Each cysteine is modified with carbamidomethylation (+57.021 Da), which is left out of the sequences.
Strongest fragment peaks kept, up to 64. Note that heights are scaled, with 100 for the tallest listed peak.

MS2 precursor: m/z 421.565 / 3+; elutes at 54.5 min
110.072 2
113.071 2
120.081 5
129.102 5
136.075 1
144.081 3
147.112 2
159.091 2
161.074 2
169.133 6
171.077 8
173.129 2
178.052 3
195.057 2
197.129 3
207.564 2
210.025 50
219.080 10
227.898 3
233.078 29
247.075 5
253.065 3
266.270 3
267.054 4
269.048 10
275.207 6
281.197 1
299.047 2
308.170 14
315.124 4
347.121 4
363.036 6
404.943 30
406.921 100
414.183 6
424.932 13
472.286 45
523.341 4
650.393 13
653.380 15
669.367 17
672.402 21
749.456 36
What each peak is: y1 = 147.11 | y2 = 275.21 | y5 = 650.39 | y6 = 749.46 | b2 = 247.08 | y1-H2O = 129.10 | a2 = 219.08 | imm F = 120.08
ID: DMAPVVDFLKK (confidence 99%)
Mods: none
Molecular formula: C58H95N13O16S
Monoisotopic mass: 1261.6740 Da
Explained intensity: 16%
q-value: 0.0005
Protein: Heat shock protein 90C (HSP90C, Q66T67)
Residues: 626-636
Organism: Chlamydomonas reinhardtii
Observed mass: 1261.673 Da
Residues whose order the peaks leave open: D1-M2, A3-V5, D7-L9

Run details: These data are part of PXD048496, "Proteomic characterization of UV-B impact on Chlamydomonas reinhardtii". The sample was taken from Chlamydomonas reinhardtii. Conditions of this sample: material: cells, membrane-enriched pellet; treatment: UV-B; time: 16 h; medium: High Salt Medium. The peptides come from proteins digested with trypsin. The mass spectrometer used for acquisition was Q Exactive HF.